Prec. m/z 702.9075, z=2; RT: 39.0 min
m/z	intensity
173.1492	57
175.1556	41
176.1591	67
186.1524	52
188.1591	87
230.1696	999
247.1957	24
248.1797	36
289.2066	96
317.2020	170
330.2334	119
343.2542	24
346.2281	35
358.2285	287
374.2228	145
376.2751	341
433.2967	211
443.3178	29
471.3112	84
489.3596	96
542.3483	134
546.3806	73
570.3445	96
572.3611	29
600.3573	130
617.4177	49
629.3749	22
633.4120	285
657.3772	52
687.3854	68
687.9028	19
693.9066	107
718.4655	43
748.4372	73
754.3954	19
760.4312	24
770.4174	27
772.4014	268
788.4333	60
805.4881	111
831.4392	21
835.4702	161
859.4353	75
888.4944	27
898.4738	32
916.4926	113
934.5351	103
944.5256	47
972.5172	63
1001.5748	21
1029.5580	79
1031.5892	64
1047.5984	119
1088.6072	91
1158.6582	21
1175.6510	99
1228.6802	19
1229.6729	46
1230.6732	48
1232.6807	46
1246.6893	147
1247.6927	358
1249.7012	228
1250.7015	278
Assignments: 376.2751 y1 +K[TMT6plex], 433.2967 y2 +G, 546.3806 y3 +L, 633.4120 y4 +S, 748.4372 y5 +D, 835.4702 y6 +S, 934.5351 y7 +V, 1031.5892 y8 +P, 1088.6072 y9 +G, 317.2020 b1 +[TMT6plex]-S, 374.2228 b2 +G, 570.3445 b4 +PV, 657.3772 b5 +S, 772.4014 b6 +D, 859.4353 b7 +S, 972.5172 b8 +L, 754.3954 b6-18, 289.2066 a1, 346.2281 a2, 542.3483 a4, 831.4392 a7, 944.5256 a8, 693.9066 p-18^2+, 230.1696 whole tag
Peptide: [TMT6plex]-SGPVSDSLGK[TMT6plex] (99%)
Chemical formula: C55[13C]8H107N13[15N]2O20
Error: -1.5 ppm
Bond coverage: 9 of 9
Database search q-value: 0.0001
Protein match: Death-inducer obliterator 1 (Dido1, Q8C9B9)
Protein's organism: Mus musculus
Neutral mass: 1403.800 Da
Residues whose order the peaks leave open: none

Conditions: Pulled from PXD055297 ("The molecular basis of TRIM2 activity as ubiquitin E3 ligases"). Species listed for the study: Homo sapiens and Mus musculus. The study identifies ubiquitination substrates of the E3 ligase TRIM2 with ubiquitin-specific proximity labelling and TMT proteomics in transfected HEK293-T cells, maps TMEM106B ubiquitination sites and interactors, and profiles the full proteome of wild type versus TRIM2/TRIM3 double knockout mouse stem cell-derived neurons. The sample: method: TMT isobaric labelling, high pH reversed-phase fractionation, nanoLC-MS/MS DDA; fraction: fraction 11. The peptides come from proteins digested with trypsin. Fragmentation type: HCD.